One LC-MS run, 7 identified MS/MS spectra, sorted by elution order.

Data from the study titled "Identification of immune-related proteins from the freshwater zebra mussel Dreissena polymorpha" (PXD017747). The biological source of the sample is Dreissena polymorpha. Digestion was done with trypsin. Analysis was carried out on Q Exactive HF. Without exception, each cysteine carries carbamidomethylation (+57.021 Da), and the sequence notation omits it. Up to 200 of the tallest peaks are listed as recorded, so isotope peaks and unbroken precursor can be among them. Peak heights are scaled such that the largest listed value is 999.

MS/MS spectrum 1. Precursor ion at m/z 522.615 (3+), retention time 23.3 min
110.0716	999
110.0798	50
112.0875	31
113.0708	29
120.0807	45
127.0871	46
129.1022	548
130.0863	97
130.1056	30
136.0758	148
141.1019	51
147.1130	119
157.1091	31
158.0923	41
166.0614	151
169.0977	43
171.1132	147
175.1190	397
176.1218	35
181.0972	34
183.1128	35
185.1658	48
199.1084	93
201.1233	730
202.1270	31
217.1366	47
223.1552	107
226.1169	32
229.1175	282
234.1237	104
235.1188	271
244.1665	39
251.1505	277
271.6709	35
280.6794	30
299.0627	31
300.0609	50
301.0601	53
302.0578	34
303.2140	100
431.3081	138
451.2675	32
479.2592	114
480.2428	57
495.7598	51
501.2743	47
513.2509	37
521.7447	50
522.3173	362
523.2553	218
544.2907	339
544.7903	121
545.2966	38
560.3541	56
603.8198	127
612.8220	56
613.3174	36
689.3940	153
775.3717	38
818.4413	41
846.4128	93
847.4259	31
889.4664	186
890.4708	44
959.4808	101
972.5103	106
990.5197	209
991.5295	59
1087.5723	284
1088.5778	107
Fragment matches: 110.0716 -> imm H, 112.0875 -> imm R-NH3, 129.1022 -> y_1-H2O, 130.0863 -> y_1-NH3, 130.1056 -> y_1-H2O isotope, 147.1130 -> y_1, 171.1132 -> int. PT-CO, 181.0972 -> int. PT-H2O, 199.1084 -> int. PT, 201.1233 -> a_2, 202.1270 -> a_2 isotope, 223.1552 -> int. LH-CO, 229.1175 -> b_2, 235.1188 -> int. HP, 251.1505 -> int. LH, 271.6709 -> y_4-H2O++, 280.6794 -> y_4++, 303.2140 -> y_2, 431.3081 -> y_3, 451.2675 -> a_4, 479.2592 -> b_4, 495.7598 -> y_8++, 544.2907 -> y_9++, 544.7903 -> y_9++ isotope, 545.2966 -> y_9++ 2nd isotope, 560.3541 -> y_4, 603.8198 -> y_10-H2O++, 612.8220 -> y_10++, 689.3940 -> y_5, 818.4413 -> y_6, 889.4664 -> y_7, 890.4708 -> y_7 isotope, 972.5103 -> y_8-H2O, 990.5197 -> y_8, 991.5295 -> y_8 isotope, 1087.5723 -> y_9, 1088.5778 -> y_9 isotope
Assignment: DLLHPTAEEEKRK
Match confidence: high
Formula: C67H112N20O23

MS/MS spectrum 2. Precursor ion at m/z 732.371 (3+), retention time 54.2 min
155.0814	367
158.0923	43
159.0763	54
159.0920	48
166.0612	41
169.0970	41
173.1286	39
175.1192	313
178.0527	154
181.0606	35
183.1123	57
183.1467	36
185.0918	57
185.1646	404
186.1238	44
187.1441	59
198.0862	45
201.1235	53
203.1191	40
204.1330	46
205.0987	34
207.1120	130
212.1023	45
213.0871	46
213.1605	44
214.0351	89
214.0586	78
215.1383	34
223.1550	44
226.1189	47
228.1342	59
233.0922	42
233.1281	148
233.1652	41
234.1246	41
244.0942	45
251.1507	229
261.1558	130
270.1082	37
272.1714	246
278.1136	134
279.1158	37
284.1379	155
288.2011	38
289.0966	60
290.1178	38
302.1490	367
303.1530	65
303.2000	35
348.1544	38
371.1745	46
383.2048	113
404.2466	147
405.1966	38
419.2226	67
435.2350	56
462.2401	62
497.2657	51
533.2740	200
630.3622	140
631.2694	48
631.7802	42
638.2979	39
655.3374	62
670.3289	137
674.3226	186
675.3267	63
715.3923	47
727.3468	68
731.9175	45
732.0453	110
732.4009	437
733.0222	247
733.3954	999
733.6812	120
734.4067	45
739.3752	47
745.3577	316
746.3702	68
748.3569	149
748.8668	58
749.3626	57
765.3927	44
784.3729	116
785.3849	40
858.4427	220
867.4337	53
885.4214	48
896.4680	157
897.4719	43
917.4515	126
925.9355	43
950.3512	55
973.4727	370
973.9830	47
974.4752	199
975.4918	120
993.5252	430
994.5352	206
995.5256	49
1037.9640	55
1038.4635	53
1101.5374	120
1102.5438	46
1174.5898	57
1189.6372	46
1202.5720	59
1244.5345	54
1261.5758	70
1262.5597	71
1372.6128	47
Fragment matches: 207.1120 -> a_2, 303.2000 -> y_3, 348.1544 -> int. PYS, 404.2466 -> y_4, 462.2401 -> b_4, 497.2657 -> y_9++, 674.3226 -> b_6, 675.3267 -> b_6 isotope, 715.3923 -> y_7-H2O, 727.3468 -> b_7-H2O, 745.3577 -> b_7, 858.4427 -> b_8, 867.4337 -> y_16++, 896.4680 -> y_8, 897.4719 -> y_8 isotope, 973.4727 -> b_9, 974.4752 -> b_9 isotope, 975.4918 -> y_9-H2O, 993.5252 -> y_9, 994.5352 -> y_9 isotope, 1101.5374 -> b_10, 1102.5438 -> b_10 isotope, 1202.5720 -> b_11
Assignment: AYARPDAIDQTPYSLETGVK
Match confidence: high
Formula: C97H151N25O33

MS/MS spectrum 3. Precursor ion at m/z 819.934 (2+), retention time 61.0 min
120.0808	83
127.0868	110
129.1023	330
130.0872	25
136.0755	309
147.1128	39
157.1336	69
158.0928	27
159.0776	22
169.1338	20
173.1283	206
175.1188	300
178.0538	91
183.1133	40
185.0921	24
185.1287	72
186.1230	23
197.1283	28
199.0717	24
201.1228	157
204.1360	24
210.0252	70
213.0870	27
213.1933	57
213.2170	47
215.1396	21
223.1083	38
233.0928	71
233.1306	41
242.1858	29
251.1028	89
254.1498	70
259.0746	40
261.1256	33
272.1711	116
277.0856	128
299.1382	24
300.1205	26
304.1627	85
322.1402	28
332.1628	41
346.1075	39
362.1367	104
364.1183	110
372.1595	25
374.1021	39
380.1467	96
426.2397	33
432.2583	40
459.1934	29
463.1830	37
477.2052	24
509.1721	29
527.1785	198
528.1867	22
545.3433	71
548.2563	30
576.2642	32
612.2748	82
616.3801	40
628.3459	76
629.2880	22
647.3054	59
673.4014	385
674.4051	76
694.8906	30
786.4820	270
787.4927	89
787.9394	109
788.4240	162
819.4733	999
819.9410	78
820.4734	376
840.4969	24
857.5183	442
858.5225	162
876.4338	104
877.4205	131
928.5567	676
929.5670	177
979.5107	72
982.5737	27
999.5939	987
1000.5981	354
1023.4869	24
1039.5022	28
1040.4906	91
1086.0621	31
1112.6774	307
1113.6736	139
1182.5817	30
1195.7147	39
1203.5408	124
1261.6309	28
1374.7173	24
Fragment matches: 136.0755 -> imm Y, 157.1336 -> int. IA-CO, 158.0928 -> y_1-NH3, 175.1188 -> y_1, 185.1287 -> int. IA, 223.1083 -> a_2, 233.0928 -> b_2-H2O, 233.1306 -> int. M[Oxidation]I-CO, 242.1858 -> int. LK, 251.1028 -> b_2, 259.0746 -> int. EM[Oxidation]-H2O, 261.1256 -> int. M[Oxidation]I, 277.0856 -> int. EM[Oxidation], 304.1627 -> y_2, 332.1628 -> int. M[Oxidation]IA, 346.1075 -> int. SEM[Oxidation]-H2O, 362.1367 -> b_3-H2O, 364.1183 -> int. SEM[Oxidation], 380.1467 -> b_3, 432.2583 -> y_3, 463.1830 -> b_4-CH4SO, 477.2052 -> int. SEM[Oxidation]I, 509.1721 -> b_4-H2O, 527.1785 -> b_4, 528.1867 -> b_4 isotope, 545.3433 -> y_4, 576.2642 -> b_5-CH4SO, 616.3801 -> y_5, 647.3054 -> b_6-CH4SO, 673.4014 -> y_6, 674.4051 -> y_6 isotope, 694.8906 -> y_13++, 786.4820 -> y_7, 840.4969 -> y_8-NH3, 857.5183 -> y_8, 858.5225 -> y_8 isotope, 928.5567 -> y_9, 929.5670 -> y_9 isotope, 982.5737 -> y_10-NH3, 999.5939 -> y_10, 1000.5981 -> y_10 isotope, 1023.4869 -> b_10, 1112.6774 -> y_11, 1113.6736 -> y_11 isotope, 1195.7147 -> y_12-CH4SO
Assignment: YSEM[Oxidation]IAAALGALKER
Match confidence: high
Formula: C71H119N19O23S

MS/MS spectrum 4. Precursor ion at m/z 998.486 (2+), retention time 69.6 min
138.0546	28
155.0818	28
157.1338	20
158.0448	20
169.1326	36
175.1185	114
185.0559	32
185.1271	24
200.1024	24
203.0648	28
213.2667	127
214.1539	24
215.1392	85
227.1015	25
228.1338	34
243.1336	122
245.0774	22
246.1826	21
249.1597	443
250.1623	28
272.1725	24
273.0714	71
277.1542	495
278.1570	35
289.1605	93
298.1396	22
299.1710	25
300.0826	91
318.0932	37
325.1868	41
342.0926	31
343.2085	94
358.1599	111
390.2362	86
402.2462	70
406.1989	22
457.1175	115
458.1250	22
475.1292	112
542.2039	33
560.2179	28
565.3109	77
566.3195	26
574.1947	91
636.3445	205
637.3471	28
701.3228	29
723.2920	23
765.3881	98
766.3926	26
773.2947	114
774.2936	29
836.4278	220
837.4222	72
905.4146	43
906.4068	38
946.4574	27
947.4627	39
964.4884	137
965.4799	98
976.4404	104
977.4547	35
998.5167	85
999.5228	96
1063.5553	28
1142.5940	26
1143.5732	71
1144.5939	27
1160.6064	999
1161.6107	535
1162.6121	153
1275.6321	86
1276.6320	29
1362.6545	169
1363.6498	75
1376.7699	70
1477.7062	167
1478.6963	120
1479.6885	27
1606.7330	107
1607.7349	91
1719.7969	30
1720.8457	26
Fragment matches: 175.1185 -> y_1, 185.0559 -> int. DS-H2O, 200.1024 -> int. QA, 203.0648 -> int. DS, 215.1392 -> int. LE-CO, 228.1338 -> int. VQ, 243.1336 -> int. LE, 245.0774 -> int. ED, 249.1597 -> a_2, 250.1623 -> a_2 isotope, 277.1542 -> b_2, 278.1570 -> b_2 isotope, 289.1605 -> y_2, 299.1710 -> int. VQA, 300.0826 -> int. DSD-H2O, 318.0932 -> int. DSD, 325.1868 -> int. PVQ, 358.1599 -> int. LED, 390.2362 -> b_3, 402.2462 -> y_3, 406.1989 -> int. YLE, 565.3109 -> y_4, 566.3195 -> y_4 isotope, 636.3445 -> y_5, 637.3471 -> y_5 isotope, 765.3881 -> y_6, 766.3926 -> y_6 isotope, 836.4278 -> y_7, 946.4574 -> y_8-H2O, 947.4627 -> y_8-NH3, 964.4884 -> y_8, 1063.5553 -> y_9, 1142.5940 -> y_10-H2O, 1143.5732 -> y_10-NH3, 1160.6064 -> y_10, 1161.6107 -> y_10 isotope, 1162.6121 -> y_10 2nd isotope, 1275.6321 -> y_11, 1276.6320 -> y_11 isotope, 1362.6545 -> y_12, 1363.6498 -> y_12 isotope, 1477.7062 -> y_13, 1606.7330 -> y_14, 1607.7349 -> y_14 isotope, 1719.7969 -> y_15
Assignment: LYLEDSDPVQAEAYINR
Match confidence: high
Formula: C88H134N22O31

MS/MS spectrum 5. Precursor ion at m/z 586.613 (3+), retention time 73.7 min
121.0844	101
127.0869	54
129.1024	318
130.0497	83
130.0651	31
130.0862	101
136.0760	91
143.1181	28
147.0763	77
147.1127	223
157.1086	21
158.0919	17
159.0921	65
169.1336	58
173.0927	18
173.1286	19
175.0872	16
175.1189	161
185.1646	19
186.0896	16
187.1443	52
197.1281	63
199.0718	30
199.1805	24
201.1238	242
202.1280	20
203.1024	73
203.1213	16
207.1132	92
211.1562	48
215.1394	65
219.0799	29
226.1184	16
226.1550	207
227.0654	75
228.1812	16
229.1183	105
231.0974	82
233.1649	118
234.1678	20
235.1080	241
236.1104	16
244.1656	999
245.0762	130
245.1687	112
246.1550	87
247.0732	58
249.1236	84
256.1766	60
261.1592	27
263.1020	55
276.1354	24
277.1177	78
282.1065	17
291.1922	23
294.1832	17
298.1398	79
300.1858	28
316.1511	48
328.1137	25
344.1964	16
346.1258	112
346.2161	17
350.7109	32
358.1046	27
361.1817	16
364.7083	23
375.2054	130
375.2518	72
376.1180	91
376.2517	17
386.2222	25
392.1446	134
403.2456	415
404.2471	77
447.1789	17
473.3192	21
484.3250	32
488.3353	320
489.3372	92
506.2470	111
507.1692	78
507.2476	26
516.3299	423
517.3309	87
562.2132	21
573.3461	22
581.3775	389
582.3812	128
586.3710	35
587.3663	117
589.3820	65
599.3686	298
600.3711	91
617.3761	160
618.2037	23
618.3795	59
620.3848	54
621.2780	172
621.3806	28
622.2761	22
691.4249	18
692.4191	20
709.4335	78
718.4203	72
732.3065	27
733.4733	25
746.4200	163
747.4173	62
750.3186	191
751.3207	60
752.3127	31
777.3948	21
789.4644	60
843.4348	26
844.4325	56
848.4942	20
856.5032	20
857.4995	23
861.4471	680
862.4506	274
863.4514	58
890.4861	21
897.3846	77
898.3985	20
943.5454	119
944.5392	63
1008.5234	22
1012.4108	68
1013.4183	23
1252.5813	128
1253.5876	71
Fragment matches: 129.1024 -> y_1-H2O, 130.0862 -> y_1-NH3, 147.1127 -> y_1, 187.1443 -> int. IT-CO, 197.1281 -> int. IT-H2O, 203.1024 -> int. TE-CO, 215.1394 -> int. IT, 219.0799 -> int. DM-CO, 226.1550 -> y_2-H2O, 227.0654 -> int. ED-H2O, 228.1812 -> a_2, 231.0974 -> int. TE, 233.1649 -> int. FI-CO, 234.1678 -> int. FI-CO isotope, 235.1080 -> int. DF-CO, 236.1104 -> int. DF-CO isotope, 244.1656 -> y_2, 245.0762 -> int. ED, 245.1687 -> y_2 isotope, 247.0732 -> int. DM, 249.1236 -> int. FE-CO, 256.1766 -> b_2, 261.1592 -> int. FI, 263.1020 -> int. DF, 277.1177 -> int. FE, 300.1858 -> b_5-H2O++, 328.1137 -> int. TED-H2O, 346.1258 -> int. TED, 358.1046 -> int. EDM-H2O, 364.7083 -> b_6-H2O++, 375.2054 -> y_3, 375.2518 -> a_3, 376.1180 -> int. EDM, 376.2517 -> a_3 isotope, 386.2222 -> b_3-NH3, 392.1446 -> int. EDF, 403.2456 -> b_3, 404.2471 -> b_3 isotope, 488.3353 -> a_4, 489.3372 -> a_4 isotope, 506.2470 -> y_4, 507.1692 -> int. DFED, 507.2476 -> y_4 isotope, 516.3299 -> b_4, 517.3309 -> b_4 isotope, 589.3820 -> a_5, 599.3686 -> b_5-H2O, 600.3711 -> b_5-H2O isotope, 617.3761 -> b_5, 618.3795 -> b_5 isotope, 621.2780 -> y_5, 622.2761 -> y_5 isotope, 718.4203 -> a_6, 732.3065 -> y_6-H2O, 746.4200 -> b_6, 747.4173 -> b_6 isotope, 750.3186 -> y_6, 751.3207 -> y_6 isotope, 843.4348 -> b_7-H2O, 861.4471 -> b_7, 862.4506 -> b_7 isotope, 863.4514 -> b_7 2nd isotope, 897.3846 -> y_7, 1008.5234 -> b_8, 1012.4108 -> y_8, 1013.4183 -> y_8 isotope, 1252.5813 -> b_10, 1253.5876 -> b_10 isotope
Assignment: RVFITEDFEDMMPK
Match confidence: high
Formula: C78H120N18O24S2

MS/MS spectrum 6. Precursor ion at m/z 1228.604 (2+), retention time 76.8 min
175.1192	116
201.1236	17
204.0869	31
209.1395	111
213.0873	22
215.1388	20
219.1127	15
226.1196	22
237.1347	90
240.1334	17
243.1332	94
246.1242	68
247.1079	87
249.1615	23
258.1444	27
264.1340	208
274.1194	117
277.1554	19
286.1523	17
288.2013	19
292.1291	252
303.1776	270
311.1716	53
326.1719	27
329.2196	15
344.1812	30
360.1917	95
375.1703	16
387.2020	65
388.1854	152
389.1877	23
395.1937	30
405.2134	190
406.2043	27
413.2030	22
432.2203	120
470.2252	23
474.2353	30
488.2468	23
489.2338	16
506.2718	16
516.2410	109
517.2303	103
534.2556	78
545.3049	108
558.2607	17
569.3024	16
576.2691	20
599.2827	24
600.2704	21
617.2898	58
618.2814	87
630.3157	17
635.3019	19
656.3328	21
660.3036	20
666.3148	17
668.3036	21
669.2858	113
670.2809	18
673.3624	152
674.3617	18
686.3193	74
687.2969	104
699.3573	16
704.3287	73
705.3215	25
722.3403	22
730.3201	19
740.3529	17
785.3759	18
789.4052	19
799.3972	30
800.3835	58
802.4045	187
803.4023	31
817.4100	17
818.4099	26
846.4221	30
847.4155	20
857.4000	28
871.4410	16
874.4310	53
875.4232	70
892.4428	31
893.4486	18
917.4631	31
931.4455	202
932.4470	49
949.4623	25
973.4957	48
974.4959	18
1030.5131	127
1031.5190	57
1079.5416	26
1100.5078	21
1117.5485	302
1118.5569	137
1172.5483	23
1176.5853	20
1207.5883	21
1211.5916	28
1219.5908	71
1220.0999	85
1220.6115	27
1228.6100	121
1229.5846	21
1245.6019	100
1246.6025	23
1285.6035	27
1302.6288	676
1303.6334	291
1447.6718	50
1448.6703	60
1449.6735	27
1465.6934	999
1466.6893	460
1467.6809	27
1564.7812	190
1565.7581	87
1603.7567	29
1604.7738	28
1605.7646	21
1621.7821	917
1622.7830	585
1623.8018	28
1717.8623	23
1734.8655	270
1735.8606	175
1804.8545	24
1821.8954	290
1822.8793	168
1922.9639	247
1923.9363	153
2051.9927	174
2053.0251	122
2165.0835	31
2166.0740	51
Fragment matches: 175.1192 -> y_1, 201.1236 -> int. SL, 215.1388 -> int. IE-CO, 240.1334 -> int. SLG-H2O, 243.1332 -> int. IE, 249.1615 -> int. YI-CO, 258.1444 -> int. SLG, 264.1340 -> a_2, 274.1194 -> b_2-H2O, 277.1554 -> int. YI, 286.1523 -> y_2-NH3, 292.1291 -> b_2, 303.1776 -> y_2, 326.1719 -> int. IET-H2O, 344.1812 -> int. IET, 387.2020 -> b_3-H2O, 388.1854 -> b_3-NH3, 389.1877 -> b_3-NH3 isotope, 405.2134 -> b_3, 432.2203 -> y_3, 516.2410 -> b_4-H2O, 517.2303 -> b_4-NH3, 534.2556 -> b_4, 545.3049 -> y_4, 617.2898 -> b_5-H2O, 618.2814 -> b_5-NH3, 635.3019 -> b_5, 656.3328 -> y_5-NH3, 673.3624 -> y_5, 674.3617 -> y_5 isotope, 704.3287 -> b_6-H2O, 722.3403 -> b_6, 785.3759 -> y_6-NH3, 802.4045 -> y_6, 803.4023 -> y_6 isotope, 817.4100 -> b_7-H2O, 874.4310 -> b_8-H2O, 875.4232 -> b_8-NH3, 892.4428 -> b_8, 893.4486 -> b_8 isotope, 931.4455 -> y_7, 932.4470 -> y_7 isotope, 973.4957 -> b_9-H2O, 974.4959 -> b_9-H2O isotope, 1030.5131 -> y_8, 1031.5190 -> y_8 isotope, 1117.5485 -> y_9, 1118.5569 -> y_9 isotope, 1211.5916 -> b_11, 1219.5908 -> precursor-H2O++, 1220.0999 -> precursor-H2O++ isotope, 1220.6115 -> precursor-H2O++ 2nd isotope, 1245.6019 -> y_10, 1246.6025 -> y_10 isotope, 1285.6035 -> y_11-NH3, 1302.6288 -> y_11, 1303.6334 -> y_11 isotope, 1447.6718 -> y_12-H2O, 1448.6703 -> y_12-NH3, 1449.6735 -> y_12-NH3 isotope, 1465.6934 -> y_12, 1466.6893 -> y_12 isotope, 1467.6809 -> y_12 2nd isotope, 1621.7821 -> y_14, 1622.7830 -> y_14 isotope, 1734.8655 -> y_15, 1735.8606 -> y_15 isotope, 1821.8954 -> y_16, 2051.9927 -> y_18, 2165.0835 -> y_19, 2166.0740 -> y_19 isotope
Assignment: QYIETSLGVYGQSVEEQLEQR
Match confidence: high
Formula: C106H166N28O39

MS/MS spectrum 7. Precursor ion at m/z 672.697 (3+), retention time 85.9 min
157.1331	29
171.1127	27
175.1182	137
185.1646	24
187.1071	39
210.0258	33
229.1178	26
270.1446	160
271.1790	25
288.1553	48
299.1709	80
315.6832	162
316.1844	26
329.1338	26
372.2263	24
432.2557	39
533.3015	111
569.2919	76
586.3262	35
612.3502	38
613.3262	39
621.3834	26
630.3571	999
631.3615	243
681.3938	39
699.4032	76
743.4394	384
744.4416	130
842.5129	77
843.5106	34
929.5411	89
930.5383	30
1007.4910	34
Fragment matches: 171.1127 -> int. GI, 175.1182 -> y_1, 187.1071 -> int. SV, 229.1178 -> int. LD, 270.1446 -> b_3-H2O, 271.1790 -> y_2-NH3, 288.1553 -> b_3, 299.1709 -> int. LNA, 315.6832 -> y_6++, 316.1844 -> y_6++ isotope, 372.2263 -> y_7++, 432.2557 -> y_4, 533.3015 -> y_5, 569.2919 -> b_6-NH3, 586.3262 -> b_6, 612.3502 -> y_6-H2O, 613.3262 -> y_6-NH3, 630.3571 -> y_6, 631.3615 -> y_6 isotope, 681.3938 -> b_7-H2O, 699.4032 -> b_7, 743.4394 -> y_7, 744.4416 -> y_7 isotope, 842.5129 -> y_8, 843.5106 -> y_8 isotope, 929.5411 -> y_9, 930.5383 -> y_9 isotope
Assignment: SSLLNALLDCSVLPTSGIR
Match confidence: high
Formula: C86H150N24O29S